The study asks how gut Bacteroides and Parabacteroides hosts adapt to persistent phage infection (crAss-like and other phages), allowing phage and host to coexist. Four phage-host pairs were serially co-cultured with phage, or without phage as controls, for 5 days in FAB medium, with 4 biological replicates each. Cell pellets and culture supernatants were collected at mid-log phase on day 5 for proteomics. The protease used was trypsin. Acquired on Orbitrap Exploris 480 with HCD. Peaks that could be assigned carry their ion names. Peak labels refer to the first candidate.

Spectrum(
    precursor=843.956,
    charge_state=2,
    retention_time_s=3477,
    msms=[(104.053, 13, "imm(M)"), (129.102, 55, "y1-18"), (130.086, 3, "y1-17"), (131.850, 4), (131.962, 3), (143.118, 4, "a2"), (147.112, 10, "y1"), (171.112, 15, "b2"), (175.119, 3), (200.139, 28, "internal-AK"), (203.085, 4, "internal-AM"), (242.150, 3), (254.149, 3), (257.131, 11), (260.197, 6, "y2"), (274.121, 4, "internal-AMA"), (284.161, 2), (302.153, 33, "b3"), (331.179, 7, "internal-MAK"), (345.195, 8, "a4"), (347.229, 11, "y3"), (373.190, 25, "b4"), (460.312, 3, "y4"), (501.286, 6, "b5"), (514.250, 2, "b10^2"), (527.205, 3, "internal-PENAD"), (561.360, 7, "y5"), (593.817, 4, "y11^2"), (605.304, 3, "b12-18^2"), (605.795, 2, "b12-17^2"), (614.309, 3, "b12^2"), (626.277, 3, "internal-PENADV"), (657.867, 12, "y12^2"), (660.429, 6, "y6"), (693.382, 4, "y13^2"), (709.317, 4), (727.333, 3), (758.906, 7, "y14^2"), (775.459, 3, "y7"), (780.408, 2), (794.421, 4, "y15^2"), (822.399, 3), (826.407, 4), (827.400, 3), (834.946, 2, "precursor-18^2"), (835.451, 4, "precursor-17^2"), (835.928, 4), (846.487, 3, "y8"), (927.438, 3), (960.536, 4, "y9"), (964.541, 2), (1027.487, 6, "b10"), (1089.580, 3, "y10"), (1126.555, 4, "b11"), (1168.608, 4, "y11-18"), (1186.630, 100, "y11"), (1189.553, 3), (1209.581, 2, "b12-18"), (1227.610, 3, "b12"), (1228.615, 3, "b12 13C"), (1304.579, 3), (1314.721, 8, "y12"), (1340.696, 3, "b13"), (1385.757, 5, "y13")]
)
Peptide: VAMAKPENADVTISLK (prob. 99%)
Modified residues: none
Cleavages seen: 15 of 15